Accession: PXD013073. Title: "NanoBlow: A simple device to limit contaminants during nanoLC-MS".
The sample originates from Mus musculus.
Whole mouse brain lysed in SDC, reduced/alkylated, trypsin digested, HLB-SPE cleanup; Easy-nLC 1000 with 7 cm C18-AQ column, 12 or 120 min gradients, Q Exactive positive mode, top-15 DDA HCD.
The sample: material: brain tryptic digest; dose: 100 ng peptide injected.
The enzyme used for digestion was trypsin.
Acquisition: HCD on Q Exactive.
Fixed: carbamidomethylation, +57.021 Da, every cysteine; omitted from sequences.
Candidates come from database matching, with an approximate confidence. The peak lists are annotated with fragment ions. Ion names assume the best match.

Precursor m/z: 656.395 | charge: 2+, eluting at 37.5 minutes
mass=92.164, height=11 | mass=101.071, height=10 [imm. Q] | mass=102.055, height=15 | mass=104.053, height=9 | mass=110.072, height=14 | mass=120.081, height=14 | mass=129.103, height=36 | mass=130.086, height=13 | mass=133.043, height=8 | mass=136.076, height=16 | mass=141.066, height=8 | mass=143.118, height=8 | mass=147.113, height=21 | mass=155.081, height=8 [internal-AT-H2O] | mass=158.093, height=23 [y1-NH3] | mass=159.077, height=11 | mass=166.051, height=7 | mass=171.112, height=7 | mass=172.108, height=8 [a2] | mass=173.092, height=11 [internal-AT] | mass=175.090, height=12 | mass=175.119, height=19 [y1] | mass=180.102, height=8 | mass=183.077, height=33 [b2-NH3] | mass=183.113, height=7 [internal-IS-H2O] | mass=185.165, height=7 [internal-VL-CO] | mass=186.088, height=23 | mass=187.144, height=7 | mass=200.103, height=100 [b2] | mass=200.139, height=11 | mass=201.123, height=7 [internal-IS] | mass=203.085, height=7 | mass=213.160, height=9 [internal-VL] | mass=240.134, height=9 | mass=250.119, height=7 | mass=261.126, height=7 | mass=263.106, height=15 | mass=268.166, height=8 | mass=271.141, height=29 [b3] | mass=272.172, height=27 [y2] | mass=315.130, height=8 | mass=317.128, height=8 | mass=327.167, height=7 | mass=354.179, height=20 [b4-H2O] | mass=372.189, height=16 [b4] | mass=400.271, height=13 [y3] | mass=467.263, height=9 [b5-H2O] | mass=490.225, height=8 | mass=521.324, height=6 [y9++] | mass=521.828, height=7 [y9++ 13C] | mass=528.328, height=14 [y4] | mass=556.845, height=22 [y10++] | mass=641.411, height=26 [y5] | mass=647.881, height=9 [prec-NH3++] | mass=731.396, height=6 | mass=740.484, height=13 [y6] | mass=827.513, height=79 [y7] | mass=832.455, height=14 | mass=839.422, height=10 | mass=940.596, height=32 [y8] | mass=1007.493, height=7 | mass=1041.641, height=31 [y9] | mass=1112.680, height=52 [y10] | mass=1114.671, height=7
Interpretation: AQATISVLQKPR (confident, 99%)
Modified residues: none | Formula: C57H102N18O17 | Theoretical neutral mass: 1310.7670 Da | Share of listed intensity explained: 62% | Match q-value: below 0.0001 | From protein: Neuroplastin (Nptn, P97300) | Protein positions: 138-149 | Measured neutral mass: 1310.775 Da